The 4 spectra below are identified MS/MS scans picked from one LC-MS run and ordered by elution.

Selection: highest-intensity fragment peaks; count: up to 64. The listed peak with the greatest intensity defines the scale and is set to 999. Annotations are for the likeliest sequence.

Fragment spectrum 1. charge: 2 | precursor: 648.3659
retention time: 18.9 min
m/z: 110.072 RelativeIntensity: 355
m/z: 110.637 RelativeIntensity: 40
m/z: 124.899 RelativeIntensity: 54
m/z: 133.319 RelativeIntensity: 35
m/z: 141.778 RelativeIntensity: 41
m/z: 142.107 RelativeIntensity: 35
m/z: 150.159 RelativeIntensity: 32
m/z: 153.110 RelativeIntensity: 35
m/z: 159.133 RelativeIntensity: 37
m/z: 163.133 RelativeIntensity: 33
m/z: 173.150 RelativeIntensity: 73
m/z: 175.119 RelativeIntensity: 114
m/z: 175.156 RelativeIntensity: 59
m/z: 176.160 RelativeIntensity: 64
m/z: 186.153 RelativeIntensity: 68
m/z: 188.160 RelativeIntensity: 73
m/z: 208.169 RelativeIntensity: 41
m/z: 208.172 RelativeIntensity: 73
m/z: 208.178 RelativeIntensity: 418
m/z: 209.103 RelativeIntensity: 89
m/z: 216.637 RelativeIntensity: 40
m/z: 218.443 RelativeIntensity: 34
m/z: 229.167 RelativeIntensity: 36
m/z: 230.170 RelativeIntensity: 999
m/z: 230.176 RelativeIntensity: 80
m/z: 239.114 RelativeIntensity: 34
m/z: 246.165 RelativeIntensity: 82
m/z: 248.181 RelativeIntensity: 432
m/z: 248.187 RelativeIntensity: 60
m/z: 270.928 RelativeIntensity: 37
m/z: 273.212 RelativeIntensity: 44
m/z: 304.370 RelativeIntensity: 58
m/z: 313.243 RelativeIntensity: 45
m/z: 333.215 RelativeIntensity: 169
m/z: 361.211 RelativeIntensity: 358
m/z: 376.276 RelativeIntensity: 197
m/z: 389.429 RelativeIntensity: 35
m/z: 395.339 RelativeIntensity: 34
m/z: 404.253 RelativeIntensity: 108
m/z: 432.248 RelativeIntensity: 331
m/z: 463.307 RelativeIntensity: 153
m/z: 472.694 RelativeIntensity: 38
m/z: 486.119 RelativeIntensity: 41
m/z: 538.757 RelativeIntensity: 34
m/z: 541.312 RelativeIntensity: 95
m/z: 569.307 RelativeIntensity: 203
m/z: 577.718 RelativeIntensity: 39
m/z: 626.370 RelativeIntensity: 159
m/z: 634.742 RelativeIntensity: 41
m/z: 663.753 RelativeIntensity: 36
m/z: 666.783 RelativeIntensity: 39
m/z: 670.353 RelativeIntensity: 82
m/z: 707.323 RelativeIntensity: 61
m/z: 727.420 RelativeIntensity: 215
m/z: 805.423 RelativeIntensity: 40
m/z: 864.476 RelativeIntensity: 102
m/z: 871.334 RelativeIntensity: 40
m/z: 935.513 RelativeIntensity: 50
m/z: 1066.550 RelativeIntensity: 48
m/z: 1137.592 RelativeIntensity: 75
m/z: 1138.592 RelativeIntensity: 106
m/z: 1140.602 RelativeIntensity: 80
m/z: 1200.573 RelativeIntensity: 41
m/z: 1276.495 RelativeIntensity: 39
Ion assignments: 110.072 is imm H, 230.170 is cleaved tag, 333.215 is a1, 361.211 is b1, 376.276 is y1, 404.253 is a2, 432.248 is b2, 463.307 is y2, 541.312 is a3, 569.307 is b3, 626.370 is y3, 670.353 is b4, 727.420 is y4, 864.476 is y5, 935.513 is y6
Best match: [TMT6plex]-MAHTYSK[TMT6plex]
Probability correct: 0.99
Other candidates: none
Calculated mass: 1294.7109 Da; Explained intensity: 52%; Neutral mass: 1294.717 Da

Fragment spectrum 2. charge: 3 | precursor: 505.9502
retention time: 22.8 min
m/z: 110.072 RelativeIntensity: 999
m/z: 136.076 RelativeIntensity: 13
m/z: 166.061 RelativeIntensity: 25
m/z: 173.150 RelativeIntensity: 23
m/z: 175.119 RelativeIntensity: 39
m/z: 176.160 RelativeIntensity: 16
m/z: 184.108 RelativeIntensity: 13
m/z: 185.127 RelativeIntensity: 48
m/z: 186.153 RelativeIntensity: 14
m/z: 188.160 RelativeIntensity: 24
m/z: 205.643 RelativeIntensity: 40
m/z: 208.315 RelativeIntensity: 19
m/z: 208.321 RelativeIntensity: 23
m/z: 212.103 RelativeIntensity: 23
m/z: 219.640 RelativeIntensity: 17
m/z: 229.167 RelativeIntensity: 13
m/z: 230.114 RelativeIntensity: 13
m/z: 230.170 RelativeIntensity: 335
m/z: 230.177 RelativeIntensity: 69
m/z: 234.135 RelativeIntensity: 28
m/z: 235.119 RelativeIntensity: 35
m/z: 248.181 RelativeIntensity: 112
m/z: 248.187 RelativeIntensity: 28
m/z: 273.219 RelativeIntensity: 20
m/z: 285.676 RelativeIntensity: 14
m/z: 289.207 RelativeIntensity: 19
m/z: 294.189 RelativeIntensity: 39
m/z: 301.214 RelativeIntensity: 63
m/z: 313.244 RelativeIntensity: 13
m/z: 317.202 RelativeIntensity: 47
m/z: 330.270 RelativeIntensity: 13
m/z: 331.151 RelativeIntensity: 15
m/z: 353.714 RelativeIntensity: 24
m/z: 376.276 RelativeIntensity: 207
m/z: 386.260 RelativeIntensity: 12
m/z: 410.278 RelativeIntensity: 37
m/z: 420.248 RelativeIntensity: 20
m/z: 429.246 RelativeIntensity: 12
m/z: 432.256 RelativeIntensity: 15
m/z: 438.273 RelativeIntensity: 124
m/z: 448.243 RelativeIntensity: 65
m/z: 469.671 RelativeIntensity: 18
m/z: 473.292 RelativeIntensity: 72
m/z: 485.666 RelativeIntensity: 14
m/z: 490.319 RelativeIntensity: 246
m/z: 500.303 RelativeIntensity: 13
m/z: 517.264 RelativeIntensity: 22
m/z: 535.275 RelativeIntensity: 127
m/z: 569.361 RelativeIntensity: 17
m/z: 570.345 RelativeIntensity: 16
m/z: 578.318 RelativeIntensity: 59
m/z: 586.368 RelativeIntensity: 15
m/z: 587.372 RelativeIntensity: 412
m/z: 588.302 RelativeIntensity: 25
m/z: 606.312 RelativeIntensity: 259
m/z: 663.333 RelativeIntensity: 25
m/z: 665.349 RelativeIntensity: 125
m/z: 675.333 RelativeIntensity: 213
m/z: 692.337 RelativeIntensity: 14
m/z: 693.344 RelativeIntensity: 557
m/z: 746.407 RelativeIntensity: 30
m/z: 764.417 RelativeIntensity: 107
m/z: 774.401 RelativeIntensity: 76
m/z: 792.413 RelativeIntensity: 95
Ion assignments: 110.072 is imm H, 184.108 is internal-PN-CO, 212.103 is internal-PN, 230.170 is cleaved tag, 235.119 is internal-HP, 285.676 is y3-NH3++, 289.207 is a1, 294.189 is y3++, 317.202 is b1, 376.276 is y1, 420.248 is a2, 448.243 is b2, 473.292 is y2-NH3, 490.319 is y2, 517.264 is b3-H2O, 535.275 is b3, 569.361 is y3-H2O, 570.345 is y3-NH3, 578.318 is a4, 587.372 is y3, 588.302 is b4-H2O, 606.312 is b4, 665.349 is a5, 675.333 is b5-H2O, 693.344 is b5, 764.417 is a6, 774.401 is b6-H2O, 792.413 is b6
Best match: [TMT6plex]-SMSASVHPNK[TMT6plex]
Probability correct: 0.99
Other candidates: none
Calculated mass: 1514.8281 Da; Explained intensity: 80%; Neutral mass: 1514.829 Da

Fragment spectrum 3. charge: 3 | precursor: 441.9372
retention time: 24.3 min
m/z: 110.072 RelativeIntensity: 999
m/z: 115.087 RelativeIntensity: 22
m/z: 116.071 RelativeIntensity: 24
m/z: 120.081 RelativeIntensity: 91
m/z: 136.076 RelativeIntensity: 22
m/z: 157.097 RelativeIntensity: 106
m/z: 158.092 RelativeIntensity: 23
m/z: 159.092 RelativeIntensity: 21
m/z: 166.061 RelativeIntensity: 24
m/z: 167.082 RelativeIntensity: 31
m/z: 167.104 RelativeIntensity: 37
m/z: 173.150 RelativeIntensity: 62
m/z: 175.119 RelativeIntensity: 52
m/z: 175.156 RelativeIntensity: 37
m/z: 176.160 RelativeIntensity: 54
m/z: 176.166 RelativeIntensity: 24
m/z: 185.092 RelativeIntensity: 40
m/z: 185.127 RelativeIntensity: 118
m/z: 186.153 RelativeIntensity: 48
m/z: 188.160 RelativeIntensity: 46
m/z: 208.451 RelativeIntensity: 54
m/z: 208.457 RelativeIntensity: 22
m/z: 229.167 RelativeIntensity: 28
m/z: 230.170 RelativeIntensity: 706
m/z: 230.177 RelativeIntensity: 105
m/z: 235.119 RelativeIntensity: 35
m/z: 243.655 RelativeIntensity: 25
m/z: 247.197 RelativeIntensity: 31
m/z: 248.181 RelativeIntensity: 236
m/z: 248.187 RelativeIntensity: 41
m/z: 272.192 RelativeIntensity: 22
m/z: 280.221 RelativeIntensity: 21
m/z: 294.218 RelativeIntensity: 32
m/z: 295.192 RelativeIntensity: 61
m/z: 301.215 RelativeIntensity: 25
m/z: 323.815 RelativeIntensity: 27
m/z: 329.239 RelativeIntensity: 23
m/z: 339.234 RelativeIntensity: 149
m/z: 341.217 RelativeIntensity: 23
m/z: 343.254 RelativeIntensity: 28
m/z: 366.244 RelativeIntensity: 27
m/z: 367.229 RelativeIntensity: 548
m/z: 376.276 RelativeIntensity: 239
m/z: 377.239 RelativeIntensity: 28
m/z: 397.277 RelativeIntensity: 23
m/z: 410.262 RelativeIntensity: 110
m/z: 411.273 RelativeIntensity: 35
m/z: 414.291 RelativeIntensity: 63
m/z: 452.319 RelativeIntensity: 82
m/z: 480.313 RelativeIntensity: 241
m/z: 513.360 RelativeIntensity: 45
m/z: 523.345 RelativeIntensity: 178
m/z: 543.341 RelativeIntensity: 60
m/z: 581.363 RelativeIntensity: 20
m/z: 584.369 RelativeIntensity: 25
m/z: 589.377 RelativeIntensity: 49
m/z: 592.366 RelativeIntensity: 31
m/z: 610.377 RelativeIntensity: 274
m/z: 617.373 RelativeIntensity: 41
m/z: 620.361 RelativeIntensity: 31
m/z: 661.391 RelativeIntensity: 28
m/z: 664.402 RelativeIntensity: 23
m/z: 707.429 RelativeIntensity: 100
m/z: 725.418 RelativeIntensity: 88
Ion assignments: 110.072 is imm H, 120.081 is imm F, 157.097 is internal-PS-CO, 167.082 is internal-PS-H2O, 185.092 is internal-PS, 230.170 is cleaved tag, 235.119 is internal-HP, 339.234 is a1, 367.229 is b1, 376.276 is y1, 452.319 is a2, 480.313 is b2, 523.345 is y2, 589.377 is a3, 592.366 is y3-H2O, 610.377 is y3, 617.373 is b3, 707.429 is y4
Best match: [TMT6plex]-HIHPSFK[TMT6plex]
Probability correct: 0.98
Other candidates: none
Calculated mass: 1322.7865 Da; Explained intensity: 66%; Neutral mass: 1322.790 Da

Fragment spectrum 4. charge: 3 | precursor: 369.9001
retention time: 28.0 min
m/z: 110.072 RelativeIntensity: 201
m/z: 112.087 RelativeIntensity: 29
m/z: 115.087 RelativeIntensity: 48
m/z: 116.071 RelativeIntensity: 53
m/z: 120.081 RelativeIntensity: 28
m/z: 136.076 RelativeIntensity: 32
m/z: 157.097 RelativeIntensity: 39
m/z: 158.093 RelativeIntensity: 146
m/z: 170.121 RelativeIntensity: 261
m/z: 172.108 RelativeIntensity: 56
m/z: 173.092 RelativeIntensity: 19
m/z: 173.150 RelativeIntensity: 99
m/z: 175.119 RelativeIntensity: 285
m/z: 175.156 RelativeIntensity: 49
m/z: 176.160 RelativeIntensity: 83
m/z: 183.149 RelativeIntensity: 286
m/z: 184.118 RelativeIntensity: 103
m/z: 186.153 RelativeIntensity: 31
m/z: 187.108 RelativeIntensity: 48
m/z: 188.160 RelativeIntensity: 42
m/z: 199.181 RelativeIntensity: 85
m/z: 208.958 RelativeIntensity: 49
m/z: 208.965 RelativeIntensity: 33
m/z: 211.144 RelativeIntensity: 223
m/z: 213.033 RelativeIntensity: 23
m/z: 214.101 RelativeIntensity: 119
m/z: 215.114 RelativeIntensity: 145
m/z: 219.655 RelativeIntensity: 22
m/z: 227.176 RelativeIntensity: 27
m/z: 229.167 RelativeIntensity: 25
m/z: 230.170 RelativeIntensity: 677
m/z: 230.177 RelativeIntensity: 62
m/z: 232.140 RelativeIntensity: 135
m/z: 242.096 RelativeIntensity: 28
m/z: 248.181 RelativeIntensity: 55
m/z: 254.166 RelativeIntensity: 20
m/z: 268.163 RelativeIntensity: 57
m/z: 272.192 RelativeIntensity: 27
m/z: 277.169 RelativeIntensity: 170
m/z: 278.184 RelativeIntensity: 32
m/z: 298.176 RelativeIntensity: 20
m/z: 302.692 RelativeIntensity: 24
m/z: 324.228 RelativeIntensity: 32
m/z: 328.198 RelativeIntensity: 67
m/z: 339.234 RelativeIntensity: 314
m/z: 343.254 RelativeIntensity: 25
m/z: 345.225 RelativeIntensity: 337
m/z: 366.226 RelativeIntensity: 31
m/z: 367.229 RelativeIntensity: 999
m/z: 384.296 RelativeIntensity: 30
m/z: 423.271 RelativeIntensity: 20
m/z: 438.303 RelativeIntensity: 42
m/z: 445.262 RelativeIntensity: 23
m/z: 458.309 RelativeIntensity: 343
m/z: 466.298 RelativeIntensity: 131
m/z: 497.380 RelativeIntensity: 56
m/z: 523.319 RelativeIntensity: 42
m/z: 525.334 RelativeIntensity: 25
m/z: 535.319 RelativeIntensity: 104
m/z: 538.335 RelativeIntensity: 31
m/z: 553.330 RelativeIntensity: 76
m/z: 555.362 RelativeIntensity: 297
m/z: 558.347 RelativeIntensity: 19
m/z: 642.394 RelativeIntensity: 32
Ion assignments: 110.072 is imm H, 112.087 is imm R-NH3, 158.093 is y1-NH3, 175.119 is y1, 183.149 is internal-PL-CO, 184.118 is b1++, 187.108 is internal-VS, 199.181 is internal-LI-CO, 211.144 is internal-PL, 215.114 is y2-NH3, 227.176 is internal-LI, 230.170 is cleaved tag, 232.140 is y2, 268.163 is b3-H2O++, 277.169 is b3++, 278.184 is y5++, 298.176 is internal-SPL, 324.228 is internal-PLI, 328.198 is y3-NH3, 339.234 is a1, 345.225 is y3, 367.229 is b1, 438.303 is a2, 458.309 is y4, 466.298 is b2, 525.334 is a3, 535.319 is b3-H2O, 538.335 is y5-NH3, 553.330 is b3, 555.362 is y5, 642.394 is y6
Best match: [TMT6plex]-HVSPLIGR
Probability correct: 0.99
Other candidates: none
Calculated mass: 1106.6763 Da; Explained intensity: 78%; Neutral mass: 1106.678 Da

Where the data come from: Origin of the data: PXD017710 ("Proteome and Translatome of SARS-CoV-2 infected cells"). The material is from Homo sapiens. Sample details: run type: fraction series; material: cells; fraction: 8. The peptides come from proteins digested with trypsin. Peptides were fragmented with HCD and the spectra were recorded on Q Exactive HF.